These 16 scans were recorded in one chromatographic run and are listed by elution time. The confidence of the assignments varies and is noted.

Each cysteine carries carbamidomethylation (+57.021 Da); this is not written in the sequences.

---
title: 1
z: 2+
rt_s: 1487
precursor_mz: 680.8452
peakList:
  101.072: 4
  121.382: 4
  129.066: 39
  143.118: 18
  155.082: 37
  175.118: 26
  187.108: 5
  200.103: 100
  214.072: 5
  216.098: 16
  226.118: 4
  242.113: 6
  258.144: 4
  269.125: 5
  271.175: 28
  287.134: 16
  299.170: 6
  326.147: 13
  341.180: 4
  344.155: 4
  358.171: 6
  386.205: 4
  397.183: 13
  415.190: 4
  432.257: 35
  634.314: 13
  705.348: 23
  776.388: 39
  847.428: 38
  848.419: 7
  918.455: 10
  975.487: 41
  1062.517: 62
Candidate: AGAVSGAAAASDSAVR
Est. probability: 99%
Could also be: -
Modified residues: none
Intensity explained: 80%
Peaks accounted for:
175.118  y1
432.257  y4
634.314  y6
705.348  y7
776.388  y8
847.428  y9
918.455  y10
975.487  y11
1062.517  y12
129.066  b2
200.103  b3
299.170  b4
386.205  b5
101.072  a2
271.175  a4
187.108  internal VS
216.098  internal SGA
258.144  internal AVS
287.134  internal SGAA

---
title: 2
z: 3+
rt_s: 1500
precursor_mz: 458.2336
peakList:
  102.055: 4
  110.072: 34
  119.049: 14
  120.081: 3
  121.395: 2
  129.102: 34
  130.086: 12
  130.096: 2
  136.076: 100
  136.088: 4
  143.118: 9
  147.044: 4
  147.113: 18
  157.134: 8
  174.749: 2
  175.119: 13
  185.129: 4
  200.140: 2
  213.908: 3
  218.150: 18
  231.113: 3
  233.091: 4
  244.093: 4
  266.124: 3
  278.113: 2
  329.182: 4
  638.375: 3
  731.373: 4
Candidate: not identified

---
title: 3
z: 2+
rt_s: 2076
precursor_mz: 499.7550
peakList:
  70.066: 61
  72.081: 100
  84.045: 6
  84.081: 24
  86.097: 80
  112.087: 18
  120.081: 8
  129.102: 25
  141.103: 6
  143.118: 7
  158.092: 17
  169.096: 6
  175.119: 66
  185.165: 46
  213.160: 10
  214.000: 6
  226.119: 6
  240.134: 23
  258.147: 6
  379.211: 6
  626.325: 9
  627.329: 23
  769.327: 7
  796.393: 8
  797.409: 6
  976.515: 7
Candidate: unassigned

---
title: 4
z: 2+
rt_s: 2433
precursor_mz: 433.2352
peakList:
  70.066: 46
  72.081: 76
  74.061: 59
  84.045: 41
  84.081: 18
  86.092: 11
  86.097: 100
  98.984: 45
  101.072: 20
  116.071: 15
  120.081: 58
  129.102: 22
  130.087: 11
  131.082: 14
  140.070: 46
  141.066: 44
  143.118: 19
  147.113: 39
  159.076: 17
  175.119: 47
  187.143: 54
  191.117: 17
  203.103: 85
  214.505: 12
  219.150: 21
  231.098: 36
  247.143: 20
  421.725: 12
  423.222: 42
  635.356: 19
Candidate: no peptide assigned

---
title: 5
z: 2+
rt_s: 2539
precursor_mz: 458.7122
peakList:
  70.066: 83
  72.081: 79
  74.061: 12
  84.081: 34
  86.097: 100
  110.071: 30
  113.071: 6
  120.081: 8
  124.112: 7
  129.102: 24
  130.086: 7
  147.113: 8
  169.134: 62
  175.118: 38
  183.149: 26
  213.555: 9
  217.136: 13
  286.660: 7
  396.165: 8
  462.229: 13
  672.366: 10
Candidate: unidentified

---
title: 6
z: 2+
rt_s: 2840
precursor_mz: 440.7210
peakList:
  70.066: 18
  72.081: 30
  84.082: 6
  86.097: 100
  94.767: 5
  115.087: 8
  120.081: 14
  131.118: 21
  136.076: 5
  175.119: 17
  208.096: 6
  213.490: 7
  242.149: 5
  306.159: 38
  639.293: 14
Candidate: LQAFDMR
Est. probability: 50%
Could also be: something unlisted (50%)
Peaks accounted for:
175.119  y1
306.159  y2
639.293  y5
242.149  b2
86.097  immonium L/I
120.081  immonium F

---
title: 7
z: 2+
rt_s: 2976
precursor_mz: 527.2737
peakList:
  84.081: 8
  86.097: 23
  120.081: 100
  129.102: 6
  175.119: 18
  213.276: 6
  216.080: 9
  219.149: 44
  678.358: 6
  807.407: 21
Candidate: FVETMTGIR
Est. probability: 85%
Could also be: something unlisted (15%)
Modified residues: none
Intensity explained: 88%
Peaks accounted for:
175.119  y1
678.358  y6
807.407  y7
219.149  a2
86.097  immonium L/I
120.081  immonium F

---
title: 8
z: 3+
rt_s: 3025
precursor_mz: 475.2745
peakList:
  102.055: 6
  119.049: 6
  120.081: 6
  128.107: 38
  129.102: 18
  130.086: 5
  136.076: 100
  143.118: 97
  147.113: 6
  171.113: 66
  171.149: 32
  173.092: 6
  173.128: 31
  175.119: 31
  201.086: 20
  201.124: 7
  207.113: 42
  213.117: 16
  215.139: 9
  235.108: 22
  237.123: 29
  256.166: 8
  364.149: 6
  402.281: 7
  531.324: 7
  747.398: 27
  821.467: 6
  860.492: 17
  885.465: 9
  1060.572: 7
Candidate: no confident match

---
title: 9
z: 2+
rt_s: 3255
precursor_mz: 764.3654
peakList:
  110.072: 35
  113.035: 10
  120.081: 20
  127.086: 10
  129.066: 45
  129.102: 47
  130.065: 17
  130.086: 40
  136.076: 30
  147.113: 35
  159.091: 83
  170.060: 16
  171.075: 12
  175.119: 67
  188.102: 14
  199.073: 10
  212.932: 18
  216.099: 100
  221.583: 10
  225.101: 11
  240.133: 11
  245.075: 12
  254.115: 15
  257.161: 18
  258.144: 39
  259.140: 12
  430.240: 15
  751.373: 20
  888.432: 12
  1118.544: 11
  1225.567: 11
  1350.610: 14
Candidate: not identified

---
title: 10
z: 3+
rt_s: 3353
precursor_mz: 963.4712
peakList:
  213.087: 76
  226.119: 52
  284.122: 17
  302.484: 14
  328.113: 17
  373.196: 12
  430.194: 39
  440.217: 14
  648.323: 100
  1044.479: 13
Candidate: AARPHDPSPDHEAVGIGVVGGPQVDPDAGA
Est. probability: 60%
Could also be: something unlisted (40%)
Peaks accounted for:
430.194  y5
648.323  b6
373.196  b7^2+
1044.479  b10
213.087  internal DP
226.119  internal PQ
284.122  internal PDA
328.113  internal DPD
440.217  internal PQVD

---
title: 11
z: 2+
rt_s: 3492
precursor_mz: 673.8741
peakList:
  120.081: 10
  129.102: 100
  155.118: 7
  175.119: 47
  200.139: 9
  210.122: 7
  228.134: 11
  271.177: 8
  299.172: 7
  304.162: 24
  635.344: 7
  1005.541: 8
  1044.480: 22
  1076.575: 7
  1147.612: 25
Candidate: AKAAGVVDVVFDR
Est. probability: 90%
Could also be: -
Modified residues: none
Intensity explained: 45%
Peaks accounted for:
175.119  y1
1005.541  y9
1076.575  y10
1147.612  y11
200.139  b2
271.177  b3
228.134  internal AGV
299.172  internal AAGV
120.081  immonium F

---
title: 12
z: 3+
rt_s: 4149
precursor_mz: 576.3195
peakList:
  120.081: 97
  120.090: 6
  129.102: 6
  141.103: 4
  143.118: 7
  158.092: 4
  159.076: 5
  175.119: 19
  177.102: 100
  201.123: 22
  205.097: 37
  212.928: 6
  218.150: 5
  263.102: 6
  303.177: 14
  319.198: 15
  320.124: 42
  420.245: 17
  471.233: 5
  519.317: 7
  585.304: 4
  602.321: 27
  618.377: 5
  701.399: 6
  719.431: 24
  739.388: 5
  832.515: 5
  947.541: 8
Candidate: no confident match
Some peaks fit a peptide that may have been co-isolated: GFDITVVTTAK, 2+, precursor 576.32. Ions: b2 205.097, y2 218.150, y3 319.198, b3 320.124, y4 420.245, y5 519.317, y7 719.431, y8 832.515, y9 947.541

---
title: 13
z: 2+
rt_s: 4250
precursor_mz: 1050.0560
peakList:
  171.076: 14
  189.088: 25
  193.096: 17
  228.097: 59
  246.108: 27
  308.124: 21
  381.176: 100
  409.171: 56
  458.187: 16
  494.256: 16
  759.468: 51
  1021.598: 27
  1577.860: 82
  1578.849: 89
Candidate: TSGYLPGTSDVYVSLGQVKK
Est. probability: 90%
Could also be: -
Modified residues: none
Intensity explained: 80%
Peaks accounted for:
759.468  y7
1021.598  y9
1577.860  y15
189.088  b2
246.108  b3
409.171  b4
171.076  b2-H2O
228.097  b3-H2O
381.176  a4
308.124  internal SGY
458.187  internal PGTSD

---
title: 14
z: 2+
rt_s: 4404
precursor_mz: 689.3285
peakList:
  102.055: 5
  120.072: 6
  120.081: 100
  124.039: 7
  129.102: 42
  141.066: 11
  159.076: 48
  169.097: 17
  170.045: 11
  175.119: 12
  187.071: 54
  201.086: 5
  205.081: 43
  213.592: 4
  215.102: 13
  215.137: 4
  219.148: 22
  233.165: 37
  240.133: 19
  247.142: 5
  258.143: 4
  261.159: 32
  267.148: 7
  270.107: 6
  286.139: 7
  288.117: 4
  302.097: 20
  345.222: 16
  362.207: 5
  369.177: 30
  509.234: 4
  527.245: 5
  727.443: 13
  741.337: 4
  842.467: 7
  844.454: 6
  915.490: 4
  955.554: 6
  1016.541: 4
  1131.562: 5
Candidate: unidentified
Some peaks fit a peptide that may have been co-isolated: FVDTAAEALDLRG, 2+, precursor 689.35. Ions: b2 247.142, y3 345.222, y8 844.454, y9 915.490, y10 1016.541, y11 1131.562

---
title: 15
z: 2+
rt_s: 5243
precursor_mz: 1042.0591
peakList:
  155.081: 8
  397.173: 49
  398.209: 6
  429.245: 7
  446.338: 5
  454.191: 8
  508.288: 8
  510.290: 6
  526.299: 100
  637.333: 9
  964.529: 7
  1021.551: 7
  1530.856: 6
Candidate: VGPPSDPLAEVGPVIEPPQGK
Est. probability: 90%
Could also be: -
Modified residues: none
Intensity explained: 88%
Peaks accounted for:
429.245  y4
526.299  y5
964.529  y9
1021.551  y10
1530.856  y15
637.333  y6-H2O
155.081  internal GP
397.173  internal PPSD
510.290  internal PLAEV

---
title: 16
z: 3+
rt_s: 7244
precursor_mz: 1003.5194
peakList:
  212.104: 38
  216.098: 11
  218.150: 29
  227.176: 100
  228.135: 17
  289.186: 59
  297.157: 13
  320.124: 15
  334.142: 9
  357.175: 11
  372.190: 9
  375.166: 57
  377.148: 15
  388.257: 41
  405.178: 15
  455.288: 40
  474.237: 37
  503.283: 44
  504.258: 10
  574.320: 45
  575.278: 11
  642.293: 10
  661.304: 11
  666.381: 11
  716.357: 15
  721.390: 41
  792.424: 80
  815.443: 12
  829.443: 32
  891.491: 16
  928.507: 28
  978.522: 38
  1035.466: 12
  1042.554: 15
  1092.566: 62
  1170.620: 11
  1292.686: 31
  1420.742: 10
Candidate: ILLDPNYVNAGFGDVQSINSVAFADVAAK
Est. probability: 99%
Could also be: -
Modified residues: none
Intensity explained: 91%
Peaks accounted for:
218.150  y2
289.186  y3
388.257  y4
503.283  y5
574.320  y6
721.390  y7
792.424  y8
891.491  y9
978.522  y10
1092.566  y11
1292.686  y13
1420.742  y14
227.176  b2
455.288  b4
666.381  b6
829.443  b7
928.507  b8
1042.554  b9
1170.620  b11
212.104  internal PN
216.098  internal QS
228.135  internal VQ
320.124  internal FGD
334.142  internal FAD
357.175  internal ADVA
372.190  internal NSVA
375.166  internal PNY
377.148  internal GFGD
405.178  internal AFAD
474.237  internal PNYV

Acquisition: Sample species: Microbacterium sp. LEw-1055. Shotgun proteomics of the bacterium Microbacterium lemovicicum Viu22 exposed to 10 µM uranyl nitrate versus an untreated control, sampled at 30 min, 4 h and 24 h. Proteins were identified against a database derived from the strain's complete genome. Experimental condition: strain: Viu22. The peptides result from digestion with trypsin. Spectrometer: Q Exactive HF.